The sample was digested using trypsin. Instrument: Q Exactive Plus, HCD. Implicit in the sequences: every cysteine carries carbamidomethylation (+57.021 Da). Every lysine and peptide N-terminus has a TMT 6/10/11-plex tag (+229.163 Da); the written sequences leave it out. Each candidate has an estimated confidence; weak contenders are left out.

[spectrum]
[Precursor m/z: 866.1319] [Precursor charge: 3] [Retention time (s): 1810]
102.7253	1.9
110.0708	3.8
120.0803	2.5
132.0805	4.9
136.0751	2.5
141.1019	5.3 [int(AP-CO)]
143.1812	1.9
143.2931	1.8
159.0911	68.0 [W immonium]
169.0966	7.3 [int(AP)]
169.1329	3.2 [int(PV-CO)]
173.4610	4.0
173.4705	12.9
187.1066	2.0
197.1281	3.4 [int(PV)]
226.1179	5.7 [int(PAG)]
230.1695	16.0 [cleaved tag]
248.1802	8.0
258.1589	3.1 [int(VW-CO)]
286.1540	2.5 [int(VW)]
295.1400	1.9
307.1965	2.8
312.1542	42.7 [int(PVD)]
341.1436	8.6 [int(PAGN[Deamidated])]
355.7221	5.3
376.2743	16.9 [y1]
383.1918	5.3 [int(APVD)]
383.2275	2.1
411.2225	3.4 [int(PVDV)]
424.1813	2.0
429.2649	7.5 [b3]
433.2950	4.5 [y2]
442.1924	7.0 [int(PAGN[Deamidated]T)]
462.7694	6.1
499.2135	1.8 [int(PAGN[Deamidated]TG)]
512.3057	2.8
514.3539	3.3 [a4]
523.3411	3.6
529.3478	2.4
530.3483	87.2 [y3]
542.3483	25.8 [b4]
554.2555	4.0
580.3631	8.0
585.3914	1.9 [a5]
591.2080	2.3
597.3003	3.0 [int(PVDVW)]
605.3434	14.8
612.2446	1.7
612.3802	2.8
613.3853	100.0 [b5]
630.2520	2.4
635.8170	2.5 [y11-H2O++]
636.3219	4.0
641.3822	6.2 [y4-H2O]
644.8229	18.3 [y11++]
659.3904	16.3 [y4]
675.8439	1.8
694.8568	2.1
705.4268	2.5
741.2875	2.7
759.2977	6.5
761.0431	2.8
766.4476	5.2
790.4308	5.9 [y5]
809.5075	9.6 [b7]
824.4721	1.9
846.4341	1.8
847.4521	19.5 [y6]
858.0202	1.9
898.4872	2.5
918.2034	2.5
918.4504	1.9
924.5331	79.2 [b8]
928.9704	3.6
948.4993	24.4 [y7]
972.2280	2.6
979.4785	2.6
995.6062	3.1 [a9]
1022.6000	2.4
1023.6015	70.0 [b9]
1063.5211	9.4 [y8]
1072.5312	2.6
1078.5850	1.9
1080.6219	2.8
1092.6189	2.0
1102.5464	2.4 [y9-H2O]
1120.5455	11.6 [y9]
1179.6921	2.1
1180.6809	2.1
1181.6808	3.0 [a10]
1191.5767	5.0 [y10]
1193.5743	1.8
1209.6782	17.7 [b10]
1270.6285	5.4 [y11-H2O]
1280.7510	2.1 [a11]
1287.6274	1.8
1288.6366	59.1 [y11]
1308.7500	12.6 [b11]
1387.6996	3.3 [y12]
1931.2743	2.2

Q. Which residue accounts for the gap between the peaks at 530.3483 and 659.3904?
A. Delta = 129.0421; match: glutamate (E) (residue mass 129.0426).

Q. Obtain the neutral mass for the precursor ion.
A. 2595.374 Da, the result of (m/z minus 1.00728) times 3.

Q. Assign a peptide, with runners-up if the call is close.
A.
#1 AGAIAPVDVWVPAGN[Deamidated]TGMEPGK | 99%

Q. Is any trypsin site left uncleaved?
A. There are none.